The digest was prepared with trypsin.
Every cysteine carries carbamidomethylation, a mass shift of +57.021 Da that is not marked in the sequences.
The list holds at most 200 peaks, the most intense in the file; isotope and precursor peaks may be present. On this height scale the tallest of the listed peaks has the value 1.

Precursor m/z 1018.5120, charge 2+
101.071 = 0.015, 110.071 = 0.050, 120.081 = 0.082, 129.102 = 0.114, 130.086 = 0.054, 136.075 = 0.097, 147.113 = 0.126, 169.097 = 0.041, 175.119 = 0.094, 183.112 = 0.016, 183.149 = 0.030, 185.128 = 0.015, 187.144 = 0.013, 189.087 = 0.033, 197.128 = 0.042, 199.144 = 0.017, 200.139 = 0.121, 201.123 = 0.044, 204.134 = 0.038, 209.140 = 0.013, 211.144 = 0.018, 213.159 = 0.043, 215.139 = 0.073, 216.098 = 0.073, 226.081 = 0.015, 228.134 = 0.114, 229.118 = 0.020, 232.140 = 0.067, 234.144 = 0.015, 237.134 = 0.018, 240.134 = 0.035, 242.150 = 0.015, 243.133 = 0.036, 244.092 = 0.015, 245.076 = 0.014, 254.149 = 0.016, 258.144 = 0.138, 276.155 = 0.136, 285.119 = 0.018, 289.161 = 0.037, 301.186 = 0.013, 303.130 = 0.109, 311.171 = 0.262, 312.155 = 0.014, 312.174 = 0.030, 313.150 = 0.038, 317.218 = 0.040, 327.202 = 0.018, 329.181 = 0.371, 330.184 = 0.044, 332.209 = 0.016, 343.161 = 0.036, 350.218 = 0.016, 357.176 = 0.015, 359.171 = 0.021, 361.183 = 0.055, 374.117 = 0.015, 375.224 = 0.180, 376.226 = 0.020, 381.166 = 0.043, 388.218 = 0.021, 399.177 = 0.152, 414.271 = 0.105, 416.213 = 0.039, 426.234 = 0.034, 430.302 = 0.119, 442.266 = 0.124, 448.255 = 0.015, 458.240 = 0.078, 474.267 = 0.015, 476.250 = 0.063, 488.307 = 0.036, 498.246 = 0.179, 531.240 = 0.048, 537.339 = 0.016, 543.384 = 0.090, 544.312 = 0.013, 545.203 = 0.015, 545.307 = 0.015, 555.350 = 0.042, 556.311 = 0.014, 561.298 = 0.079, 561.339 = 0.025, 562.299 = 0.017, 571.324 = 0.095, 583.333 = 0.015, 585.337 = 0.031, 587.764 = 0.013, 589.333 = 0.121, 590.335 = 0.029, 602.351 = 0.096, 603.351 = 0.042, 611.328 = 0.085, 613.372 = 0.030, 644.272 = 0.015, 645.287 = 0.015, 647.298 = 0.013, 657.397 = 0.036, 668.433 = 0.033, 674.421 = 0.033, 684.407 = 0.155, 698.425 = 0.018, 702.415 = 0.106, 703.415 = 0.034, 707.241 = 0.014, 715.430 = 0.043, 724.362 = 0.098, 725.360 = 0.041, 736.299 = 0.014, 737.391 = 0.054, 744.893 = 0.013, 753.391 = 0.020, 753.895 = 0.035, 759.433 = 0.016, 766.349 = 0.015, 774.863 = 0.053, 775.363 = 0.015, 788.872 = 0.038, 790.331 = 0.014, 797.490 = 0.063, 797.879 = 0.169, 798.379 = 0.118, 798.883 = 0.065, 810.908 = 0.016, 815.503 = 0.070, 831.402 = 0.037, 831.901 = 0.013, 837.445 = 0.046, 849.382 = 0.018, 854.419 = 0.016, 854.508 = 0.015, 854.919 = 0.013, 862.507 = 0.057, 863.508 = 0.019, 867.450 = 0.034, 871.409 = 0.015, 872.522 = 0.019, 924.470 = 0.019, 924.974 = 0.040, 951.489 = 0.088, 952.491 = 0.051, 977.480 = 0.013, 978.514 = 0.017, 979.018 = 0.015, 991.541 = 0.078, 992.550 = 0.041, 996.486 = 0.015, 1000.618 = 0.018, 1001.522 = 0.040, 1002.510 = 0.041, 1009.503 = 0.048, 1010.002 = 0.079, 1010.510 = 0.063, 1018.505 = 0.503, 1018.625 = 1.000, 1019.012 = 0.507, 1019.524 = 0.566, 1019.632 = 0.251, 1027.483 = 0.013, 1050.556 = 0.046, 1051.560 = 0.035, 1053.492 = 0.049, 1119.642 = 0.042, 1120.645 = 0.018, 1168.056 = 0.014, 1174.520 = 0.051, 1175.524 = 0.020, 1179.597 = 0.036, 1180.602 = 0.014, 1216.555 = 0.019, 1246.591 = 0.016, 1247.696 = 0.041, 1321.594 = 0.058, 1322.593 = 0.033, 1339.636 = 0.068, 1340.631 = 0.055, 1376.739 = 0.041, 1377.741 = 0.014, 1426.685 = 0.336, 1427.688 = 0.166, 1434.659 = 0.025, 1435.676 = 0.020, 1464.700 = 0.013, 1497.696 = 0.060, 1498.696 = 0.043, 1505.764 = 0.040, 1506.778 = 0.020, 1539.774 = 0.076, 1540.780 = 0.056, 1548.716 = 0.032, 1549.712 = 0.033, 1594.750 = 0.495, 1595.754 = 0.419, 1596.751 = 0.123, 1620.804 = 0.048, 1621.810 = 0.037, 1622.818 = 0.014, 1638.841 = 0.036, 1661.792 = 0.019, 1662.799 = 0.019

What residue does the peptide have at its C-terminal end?
K (lysine).

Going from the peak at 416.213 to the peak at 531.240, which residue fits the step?
Observed difference: 115.027. Matching residue: aspartate (D). Residue mass: 115.027.

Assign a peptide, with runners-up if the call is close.
STNLDEEQKEFINIVEK
Confidence: 0.99

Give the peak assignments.
101.071 imm. Q, 120.081 imm. F, 129.102 y1-H2O, 130.086 y1-NH3, 147.113 y1, 189.087 b2, 258.144 y2-H2O, 276.155 y2, 285.119 b3-H2O, 303.130 b3, 311.171 int TNL-H2O, 312.174 int TNL-H2O M+1, 327.202 int NIV, 329.181 int TNL, 330.184 int TNL M+1, 343.161 int NLD, 374.117 int DEE, 375.224 y3, 376.226 y3 M+1, 388.218 a4, 416.213 b4, 488.307 y4, 531.240 b5, 587.764 b10^2+, 602.351 y5, 603.351 y5 M+1, 715.430 y6, 753.391 y12^2+, 753.895 y12^2+ M+1, 766.349 b13-NH3^2+, 774.863 b13^2+, 775.363 b13^2+ M+1, 810.908 y13^2+, 831.402 b14^2+, 831.901 b14^2+ M+1, 862.507 y7, 863.508 y7 M+1, 867.450 y14^2+, 924.470 y15^2+, 924.974 y15^2+ M+1, 991.541 y8, 992.550 y8 M+1, 1009.503 precursor-H2O^2+, 1010.002 precursor-NH3^2+, 1010.510 precursor-NH3^2+ M+1, 1018.505 precursor^2+, 1019.012 precursor^2+ M+1, 1119.642 y9, 1120.645 y9 M+1, 1174.520 b10, 1175.524 b10 M+1, 1247.696 y10, 1321.594 b11, 1322.593 b11 M+1, 1376.739 y11, 1377.741 y11 M+1, 1434.659 b12, 1548.716 b13, 1549.712 b13 M+1, 1620.804 y13, 1621.810 y13 M+1, 1622.818 y13 M+2, 1661.792 b14, 1662.799 b14 M+1

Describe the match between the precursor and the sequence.
m/z (calc) = 1018.5128; error = -0.7 ppm.

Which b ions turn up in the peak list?
b2, b3, b4, b5, b10, b11, b12, b13 and b14.

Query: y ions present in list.
y1, y2, y3, y4, y5, y6, y7, y8, y9, y10, y11, y12, y13, y14 and y15.